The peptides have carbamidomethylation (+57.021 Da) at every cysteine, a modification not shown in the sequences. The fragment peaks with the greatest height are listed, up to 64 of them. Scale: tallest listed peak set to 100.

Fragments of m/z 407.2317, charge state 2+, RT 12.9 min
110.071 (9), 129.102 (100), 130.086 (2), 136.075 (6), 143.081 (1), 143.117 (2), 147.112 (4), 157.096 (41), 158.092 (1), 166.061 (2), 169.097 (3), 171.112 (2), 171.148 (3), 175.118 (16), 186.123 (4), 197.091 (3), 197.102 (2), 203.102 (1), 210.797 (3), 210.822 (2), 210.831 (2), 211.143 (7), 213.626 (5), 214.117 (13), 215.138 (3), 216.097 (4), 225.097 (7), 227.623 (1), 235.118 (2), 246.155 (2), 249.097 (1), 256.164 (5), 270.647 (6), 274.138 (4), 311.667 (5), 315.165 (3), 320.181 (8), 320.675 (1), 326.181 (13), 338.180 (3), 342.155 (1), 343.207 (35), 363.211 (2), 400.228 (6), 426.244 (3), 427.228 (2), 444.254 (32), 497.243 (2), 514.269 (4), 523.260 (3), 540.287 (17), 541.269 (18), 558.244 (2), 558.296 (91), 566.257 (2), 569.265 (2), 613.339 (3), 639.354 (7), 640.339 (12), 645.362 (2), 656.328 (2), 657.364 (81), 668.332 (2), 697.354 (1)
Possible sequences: {"GVVNTPAR": 0.99}
PTMs: none | Formula: C34H60N12O11 | Monoisotopic mass: 812.4505 Da | Residues whose order the peaks leave open: G1-V2
Identified fragments:
129.102,a2
157.096,b2
158.092,y1-17
169.097,PA internal
175.118,y1
213.626,y4-18(2+)
214.117,y4-17(2+)
216.097,NT internal
246.155,y2
256.164,b3
270.647,y5-18(2+)
315.165,VNT internal
320.181,y6-18(2+)
320.675,y6-17(2+)
326.181,y3-17
343.207,y3
426.244,y4-18
427.228,y4-17
444.254,y4
540.287,y5-18
541.269,y5-17
558.296,y5
640.339,y6-17
657.364,y6

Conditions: Species: Actinia fragacea. Recorded for this sample: extract: SDT buffer protein extract, trypsin digest. Protein digestion was performed with trypsin. Note that the data were acquired on Q Exactive HF with HCD fragmentation.